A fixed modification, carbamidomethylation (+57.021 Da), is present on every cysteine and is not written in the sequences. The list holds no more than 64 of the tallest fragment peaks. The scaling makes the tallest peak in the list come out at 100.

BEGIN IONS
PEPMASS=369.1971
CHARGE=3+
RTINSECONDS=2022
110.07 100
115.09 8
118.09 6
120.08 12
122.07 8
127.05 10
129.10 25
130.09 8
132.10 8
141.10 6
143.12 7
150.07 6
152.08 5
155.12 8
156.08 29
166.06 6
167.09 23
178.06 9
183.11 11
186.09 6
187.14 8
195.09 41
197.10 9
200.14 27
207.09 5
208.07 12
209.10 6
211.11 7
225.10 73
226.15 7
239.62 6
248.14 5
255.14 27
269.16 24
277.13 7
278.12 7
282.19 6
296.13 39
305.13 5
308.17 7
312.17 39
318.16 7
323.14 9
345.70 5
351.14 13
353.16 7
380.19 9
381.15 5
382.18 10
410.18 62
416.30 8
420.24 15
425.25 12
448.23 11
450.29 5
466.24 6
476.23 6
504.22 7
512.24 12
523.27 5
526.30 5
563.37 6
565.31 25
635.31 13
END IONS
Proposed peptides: {"SHANIGTIGHV": "99%"}
Modified residues: none
Elemental formula: C47H76N16O15
Calculated monoisotopic mass: 1104.5676 Da
Explained intensity: 56%
Protein match: Elongation factor Tu (tuf, P33166)
Termini: one end was not made by the enzyme
Order not shown by the fragments: S1-H2
Ions assigned: 110.07 -> Imm-H, 225.10 -> b2, 410.18 -> b4, 195.09 -> internal GH, 312.17 -> y3, 296.13 -> b3, 255.14 -> y2, 565.31 -> y6-H2O, 167.09 -> internal GH-CO, 425.25 -> y4, 382.18 -> a4, 197.10 -> a2, 323.14 -> internal HAN, 278.12 -> b3-H2O, 308.17 -> internal IGH, 186.09 -> internal AN, 209.10 -> internal HA, 118.09 -> y1, 207.09 -> b2-H2O, 526.30 -> y5, 523.27 -> b5

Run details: The sample comes from Bacillus subtilis subsp. subtilis str. 168. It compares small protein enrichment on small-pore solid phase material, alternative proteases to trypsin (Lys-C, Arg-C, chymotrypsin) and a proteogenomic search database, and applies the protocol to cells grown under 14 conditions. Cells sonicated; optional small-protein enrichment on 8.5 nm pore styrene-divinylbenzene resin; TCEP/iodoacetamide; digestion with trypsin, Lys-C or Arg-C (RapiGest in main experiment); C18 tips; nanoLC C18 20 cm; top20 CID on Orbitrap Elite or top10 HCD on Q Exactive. The sample: strain: 168 trp+; material: cells (intracellular proteins); extract: Lys-C digest; method: Q Exactive, HCD. Protease: trypsin. Ion dissociation was performed by HCD.